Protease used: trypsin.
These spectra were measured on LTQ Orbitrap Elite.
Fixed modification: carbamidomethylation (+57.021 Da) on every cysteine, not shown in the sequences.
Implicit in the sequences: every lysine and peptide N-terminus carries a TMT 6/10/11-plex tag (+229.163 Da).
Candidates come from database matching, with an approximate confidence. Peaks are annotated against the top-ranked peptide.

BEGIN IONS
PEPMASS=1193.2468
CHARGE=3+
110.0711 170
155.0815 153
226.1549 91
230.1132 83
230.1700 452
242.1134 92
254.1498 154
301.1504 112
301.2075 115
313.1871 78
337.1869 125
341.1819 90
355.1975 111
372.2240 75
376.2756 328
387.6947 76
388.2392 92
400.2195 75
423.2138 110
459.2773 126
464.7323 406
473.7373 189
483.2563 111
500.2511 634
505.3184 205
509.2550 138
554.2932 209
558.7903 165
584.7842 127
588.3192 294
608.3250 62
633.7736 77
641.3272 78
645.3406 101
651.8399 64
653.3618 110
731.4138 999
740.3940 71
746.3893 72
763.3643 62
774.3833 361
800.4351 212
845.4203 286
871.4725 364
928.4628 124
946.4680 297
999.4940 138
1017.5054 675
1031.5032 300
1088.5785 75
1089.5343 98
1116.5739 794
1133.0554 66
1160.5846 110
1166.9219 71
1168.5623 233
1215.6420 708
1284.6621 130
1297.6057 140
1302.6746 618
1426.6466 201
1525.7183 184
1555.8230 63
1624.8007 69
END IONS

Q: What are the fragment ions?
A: 376.2756 y1 +K; 505.3184 y2 +E; 731.4138 y4 +PE; 633.7736 y8^2+; 301.2075 b1 +A; 388.2392 b2 +S; 459.2773 b3 +A; 588.3192 b4 +E; 645.3406 b5 +G; 774.3833 b6 +E; 845.4203 b7 +A; 946.4680 b8 +T; 1017.5054 b9 +A; 1116.5739 b10 +V; 1215.6420 b11 +V; 1302.6746 b12 +S; 1555.8230 b15 +PGV; 800.4351 y5-H3PO4; 871.4725 y6-H3PO4; 1031.5032 y7-H3PO4; 1168.5623 y8-H3PO4; 584.7842 y8-H3PO4^2+; 1297.6057 y9-H3PO4; 1426.6466 y10-H3PO4; 1525.7183 y11-H3PO4; 763.3643 y11-H3PO4^2+; 1089.5343 y18-H3PO4^2+; 1133.0554 y19-H3PO4^2+; 928.4628 b8-H2O; 999.4940 b9-H2O; 1284.6621 b12-H2O; 746.3893 a6; 1088.5785 a10; 1160.5846 prec-H3PO4^3+; 155.0815 int(PG); 230.1132 int(TQ); 242.1134 int(SPG); 254.1498 int(PGV); 301.1504 int(TQA); 341.1819 int(VSPG); 355.1975 int(PGVT); 400.2195 int(VTQA); 483.2563 int(PGVTQ); 554.2932 int(PGVTQA); 110.0711 Imm-H; 230.1700 cleaved tag

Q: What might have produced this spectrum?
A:
#1 ASAEGEATAVVSPGVTQAVVEEHCAS(ph)PEEK (high, 99%)